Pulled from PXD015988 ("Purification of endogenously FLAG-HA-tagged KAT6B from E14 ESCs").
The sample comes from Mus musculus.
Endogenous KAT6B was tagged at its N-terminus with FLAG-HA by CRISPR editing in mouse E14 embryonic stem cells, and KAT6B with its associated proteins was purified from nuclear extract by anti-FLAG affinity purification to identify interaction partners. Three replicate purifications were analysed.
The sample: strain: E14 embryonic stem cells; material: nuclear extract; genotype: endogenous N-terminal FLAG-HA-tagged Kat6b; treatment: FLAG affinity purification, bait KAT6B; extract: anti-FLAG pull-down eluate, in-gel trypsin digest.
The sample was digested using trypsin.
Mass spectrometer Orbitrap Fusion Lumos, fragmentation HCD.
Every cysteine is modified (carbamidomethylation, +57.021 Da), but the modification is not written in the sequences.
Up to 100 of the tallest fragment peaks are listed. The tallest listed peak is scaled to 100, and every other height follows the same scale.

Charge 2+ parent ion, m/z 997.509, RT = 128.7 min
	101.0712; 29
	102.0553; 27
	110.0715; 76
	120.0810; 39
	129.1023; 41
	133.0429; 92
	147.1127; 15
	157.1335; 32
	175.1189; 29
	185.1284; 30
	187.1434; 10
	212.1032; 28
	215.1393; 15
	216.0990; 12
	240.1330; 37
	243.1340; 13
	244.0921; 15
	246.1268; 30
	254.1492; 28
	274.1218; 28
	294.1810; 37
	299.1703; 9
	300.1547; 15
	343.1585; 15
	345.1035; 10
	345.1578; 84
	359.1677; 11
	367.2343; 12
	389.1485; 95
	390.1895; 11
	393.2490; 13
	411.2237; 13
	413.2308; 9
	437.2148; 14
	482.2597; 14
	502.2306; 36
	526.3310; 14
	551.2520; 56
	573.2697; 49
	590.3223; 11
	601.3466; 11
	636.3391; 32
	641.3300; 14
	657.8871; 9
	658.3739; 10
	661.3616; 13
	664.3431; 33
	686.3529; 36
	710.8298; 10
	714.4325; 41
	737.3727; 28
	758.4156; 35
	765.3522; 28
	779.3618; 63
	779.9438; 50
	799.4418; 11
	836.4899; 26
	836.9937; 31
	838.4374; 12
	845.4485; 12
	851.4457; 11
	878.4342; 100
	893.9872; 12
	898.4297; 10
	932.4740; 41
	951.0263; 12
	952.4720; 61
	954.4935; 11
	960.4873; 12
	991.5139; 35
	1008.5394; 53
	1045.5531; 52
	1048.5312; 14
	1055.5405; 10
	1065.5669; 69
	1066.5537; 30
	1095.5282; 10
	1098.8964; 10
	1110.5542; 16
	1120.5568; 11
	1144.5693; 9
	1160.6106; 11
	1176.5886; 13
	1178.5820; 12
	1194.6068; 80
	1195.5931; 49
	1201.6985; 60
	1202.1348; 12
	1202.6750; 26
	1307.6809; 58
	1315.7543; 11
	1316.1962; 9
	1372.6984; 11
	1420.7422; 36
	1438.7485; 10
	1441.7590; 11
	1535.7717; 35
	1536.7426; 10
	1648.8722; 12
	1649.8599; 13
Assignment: ALCLDLLELNTTNEVFK as its M+1 isotope
Reliability: 0.90
Alternative assignments: nothing close
Precursor neutral mass: 1993.003 Da (M+1 peak)
Residues the ladder does not order: A1-L2, N13-E14
Peak labels: int. CLD 389.1485; C(cam) immonium 133.0429; b3 345.1578; y10 1194.6068; y9 1065.5669; y8 952.4720; y11 1307.6809; b5 573.2697; y1-H2O 129.1023; F immonium 120.0810; y2 294.1810; int. LCLD 502.2306; b6 686.3529; y12 1420.7422; y13 1535.7717; y5 636.3391; a2 157.1335; b2 185.1284; y6 737.3727; E immonium 102.0553; y1 147.1127; int. NEV 343.1585; y9-NH3 1048.5312; y3 393.2490; y10-H2O 1176.5886; y7 838.4374; y14 1648.8722; b7 799.4418